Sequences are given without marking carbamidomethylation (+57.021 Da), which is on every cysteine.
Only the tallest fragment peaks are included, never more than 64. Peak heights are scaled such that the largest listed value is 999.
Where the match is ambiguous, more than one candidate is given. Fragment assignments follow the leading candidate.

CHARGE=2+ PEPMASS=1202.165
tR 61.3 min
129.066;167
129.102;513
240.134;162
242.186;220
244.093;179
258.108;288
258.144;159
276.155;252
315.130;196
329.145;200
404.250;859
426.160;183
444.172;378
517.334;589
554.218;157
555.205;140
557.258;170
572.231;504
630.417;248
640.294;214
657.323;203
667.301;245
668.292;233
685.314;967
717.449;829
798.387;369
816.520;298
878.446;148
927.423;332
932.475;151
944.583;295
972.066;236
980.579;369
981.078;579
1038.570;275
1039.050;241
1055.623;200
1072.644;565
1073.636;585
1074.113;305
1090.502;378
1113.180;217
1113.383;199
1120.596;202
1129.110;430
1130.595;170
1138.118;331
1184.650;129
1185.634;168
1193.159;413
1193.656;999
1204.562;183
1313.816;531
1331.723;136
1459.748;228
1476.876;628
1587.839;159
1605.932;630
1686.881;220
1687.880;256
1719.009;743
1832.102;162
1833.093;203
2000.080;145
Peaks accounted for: 129.066 = b2, 129.102 = y1-H2O, 242.186 = internal-LK, 244.093 = internal-DQ, 258.108 = b3, 258.144 = y2-H2O, 276.155 = y2, 315.130 = internal-ADQ, 329.145 = b4, 404.250 = y3, 426.160 = b5-H2O, 444.172 = b5, 517.334 = y4, 554.218 = b6-H2O, 555.205 = b6-NH3, 572.231 = b6, 630.417 = y5, 657.323 = a7, 667.301 = b7-H2O, 668.292 = b7-NH3, 685.314 = b7, 717.449 = y6, 816.520 = y7, 878.446 = b16-H2O++, 944.583 = y8, 972.066 = y16-NH3++, 980.579 = y16++, 981.078 = y16++ isotope, 1072.644 = y9, 1090.502 = b10, 1120.596 = b20-NH3++, 1129.110 = b20++, 1138.118 = y19++, 1193.159 = prec-H2O++, 1193.656 = prec-NH3++, 1313.816 = y11, 1459.748 = b13, 1476.876 = y12, 1605.932 = y13, 1686.881 = b15, 1687.880 = b15 isotope, 1719.009 = y14, 1832.102 = y15, 1833.093 = y15 isotope, 2000.080 = b18
Rank 1: GAEADQIIEYLKQQVSLLKEK
Reliability: almost certain, 99%
Other possibilities: n/a
PTMs: none
Chemical formula: C107H179N27O35
Protein match: Aminoacyl tRNA synthase complex-interacting multifunctional protein 1 (AIMP1, Q12904)
Protein positions: 15-35
Taxon: Homo sapiens
Observed mass: 2402.315 Da

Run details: Species: Homo sapiens. The protein sample was treated with trypsin for digestion. MS2 fragmentation method: HCD.